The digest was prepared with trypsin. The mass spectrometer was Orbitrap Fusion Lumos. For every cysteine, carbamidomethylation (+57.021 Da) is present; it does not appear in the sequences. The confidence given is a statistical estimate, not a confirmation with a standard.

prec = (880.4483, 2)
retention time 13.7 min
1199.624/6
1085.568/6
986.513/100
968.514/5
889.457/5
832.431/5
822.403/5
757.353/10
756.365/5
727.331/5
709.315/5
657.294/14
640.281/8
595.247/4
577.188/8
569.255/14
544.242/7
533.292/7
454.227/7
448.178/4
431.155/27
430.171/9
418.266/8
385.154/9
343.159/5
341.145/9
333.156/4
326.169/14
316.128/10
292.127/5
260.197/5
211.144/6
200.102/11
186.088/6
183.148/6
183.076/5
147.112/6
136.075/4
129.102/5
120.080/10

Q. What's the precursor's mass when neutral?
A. 1758.882 Da, from (m/z − 1.00728) × 2.

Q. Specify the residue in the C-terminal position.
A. K = lysine.

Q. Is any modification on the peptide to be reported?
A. No, none to report.

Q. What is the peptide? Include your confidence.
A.
- QGFDLNVPGGEIDASLK | almost certain

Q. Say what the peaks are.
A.
mz,ion
986.513,y10
431.155,b4-NH3
657.294,b6-H2O
569.255,PGGEID internal
757.353,b7-NH3
316.128,b3-NH3
120.080,Imm-F
341.145,PGGE internal
430.171,b4-H2O
418.266,y4
533.292,y5
544.242,b5-NH3
454.227,PGGEI internal
1199.624,y12
1085.568,y11
186.088,b2
147.112,y1
968.514,y10-H2O
889.457,y9
756.365,b7-H2O
832.431,y8
343.159,DLN internal
260.197,y2
129.102,y1-H2O
333.156,b3
448.178,b4

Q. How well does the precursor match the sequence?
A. Calculation gives m/z 880.4467, hence an error of +1.8 ppm.

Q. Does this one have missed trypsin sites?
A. Missed sites: 0.